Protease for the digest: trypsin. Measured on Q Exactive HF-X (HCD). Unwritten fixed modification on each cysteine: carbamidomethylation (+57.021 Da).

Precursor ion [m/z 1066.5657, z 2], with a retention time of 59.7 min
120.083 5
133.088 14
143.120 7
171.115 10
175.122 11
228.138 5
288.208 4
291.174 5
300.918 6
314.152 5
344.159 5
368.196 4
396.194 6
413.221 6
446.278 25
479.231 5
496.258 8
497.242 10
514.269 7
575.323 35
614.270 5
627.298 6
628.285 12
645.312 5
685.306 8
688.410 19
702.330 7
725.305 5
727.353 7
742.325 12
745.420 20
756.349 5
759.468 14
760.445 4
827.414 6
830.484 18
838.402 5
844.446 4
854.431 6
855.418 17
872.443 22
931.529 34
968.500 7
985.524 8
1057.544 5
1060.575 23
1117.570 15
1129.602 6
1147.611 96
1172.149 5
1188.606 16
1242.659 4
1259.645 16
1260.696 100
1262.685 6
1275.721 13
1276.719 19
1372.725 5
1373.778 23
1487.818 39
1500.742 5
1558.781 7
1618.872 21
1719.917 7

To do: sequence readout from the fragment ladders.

Precursor neutral mass is 2131.117 Da (m/z 1066.5657, charge state 2+).

y ions in order from the C-terminus, measured from water plus a proton (19.018):
y1 175.122: +156.104 = R
y2 288.208: +113.086 = L/I
y4 446.278: +158.070 = a mass that would fit A + S, or G + T
y5 575.323: +129.045 = E
y6 688.410: +113.087 = L/I
y8 830.484: +142.074 = a mass that would fit A + A
y9 931.529: +101.045 = T
y10 1060.575: +129.046 = E
y11 1147.611: +87.036 = S
y12 1260.696: +113.085 = L/I
y13 1373.778: +113.082 = L/I
y14 1487.818: +114.040 = N
y15 1618.872: +131.054 = M
y16 1719.917: +101.045 = T
MH+ minus the last y ion: 412.21 = residues left unassigned

Beginning at a proton (1.007), read the b ions from the N-terminus:
b2 171.115: +170.108 = a mass that would fit A + V, or G + L/I
b 413.221: +242.106 = a mass that would fit N + Q
b 514.269: +101.048 = T
b 645.312: +131.043 = M
b 872.443: +227.131 = a mass that would fit A + R, or L/I + N, or Q + V
b 985.524: +113.081 = L/I

That gives (170.108 Da)(242.106 Da)TMNLLSET(142.074 Da)LE(158.070 Da)LR; these steps do not settle the rest. Mass does not tell L from I, so L stands for either.

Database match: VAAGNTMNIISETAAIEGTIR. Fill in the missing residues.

The gap of 170.108 is VA, calculated 170.106.
The gap of 242.106 is AGN, calculated 242.102.
The gap of 142.074 is AA, calculated 142.074.
The gap of 158.070 is GT, calculated 158.069.
The peptide's calculated mass is 2131.094 Da.

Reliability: confident
Peak labels:
ion	m/z
y(1)	175.122
y(2)	288.208
y(4)	446.278
y(5)	575.323
y(6)	688.410
y(8)	830.484
y(9)	931.529
y(10)	1060.575
y(11)	1147.611
y(12)	1260.696
y(13)	1373.778
y(14)	1487.818
y(15)	1618.872
y(16)	1719.917
b(2)	171.115
b(5)	413.221
b(6)	514.269
b(7)	645.312
b(9)	872.443
b(10)	985.524
y(11)-H2O	1129.602
b(5)-NH3	396.194
b(6)-H2O	496.258
b(6)-NH3	497.242
b(7)-H2O	627.298
b(7)-NH3	628.285
b(8)-NH3	742.325
b(9)-H2O	854.431
b(9)-NH3	855.418
b(10)-NH3	968.500
a(2)	143.120
a(9)	844.446
NI internal	228.138
AAGN internal	314.152
AGNT internal	344.159